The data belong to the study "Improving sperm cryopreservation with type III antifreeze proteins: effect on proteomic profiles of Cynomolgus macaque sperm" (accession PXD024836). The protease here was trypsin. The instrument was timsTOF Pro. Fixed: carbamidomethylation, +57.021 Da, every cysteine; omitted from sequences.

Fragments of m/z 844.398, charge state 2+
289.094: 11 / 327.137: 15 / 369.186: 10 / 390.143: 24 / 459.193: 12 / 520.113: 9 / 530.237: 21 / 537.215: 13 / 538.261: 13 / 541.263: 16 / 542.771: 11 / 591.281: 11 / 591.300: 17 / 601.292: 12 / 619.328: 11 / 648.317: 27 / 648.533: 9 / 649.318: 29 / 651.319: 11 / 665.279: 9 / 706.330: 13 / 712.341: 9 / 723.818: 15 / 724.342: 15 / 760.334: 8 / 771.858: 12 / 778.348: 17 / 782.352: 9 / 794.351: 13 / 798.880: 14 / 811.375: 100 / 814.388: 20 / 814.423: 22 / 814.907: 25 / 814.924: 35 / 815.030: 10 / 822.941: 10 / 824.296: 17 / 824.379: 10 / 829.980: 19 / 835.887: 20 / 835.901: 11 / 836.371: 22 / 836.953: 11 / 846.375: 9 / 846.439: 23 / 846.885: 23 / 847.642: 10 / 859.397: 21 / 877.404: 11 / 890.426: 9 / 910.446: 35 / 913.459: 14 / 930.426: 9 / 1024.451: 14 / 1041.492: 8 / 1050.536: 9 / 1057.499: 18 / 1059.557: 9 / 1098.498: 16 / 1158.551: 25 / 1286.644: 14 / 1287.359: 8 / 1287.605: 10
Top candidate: AGLCQTFVYGGCRAK (fairly confident)
Modified residues: only the fixed ones | Monoisotopic mass: 1686.7970 Da | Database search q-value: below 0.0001 | Precursor neutral mass: 1686.781 Da
Peaks accounted for: y5 591.30, y6 648.32, y7 811.38, y8 910.45, y9 1057.50, y10 1158.55, y11 1286.64, y12++ 723.82, b5 530.24, b7 778.35, b8 877.40, y7-NH3 794.35, y13-NH3++ 771.86, b7-H2O 760.33, b8-H2O 859.40, precursor-NH3++ 835.89, int CQT 390.14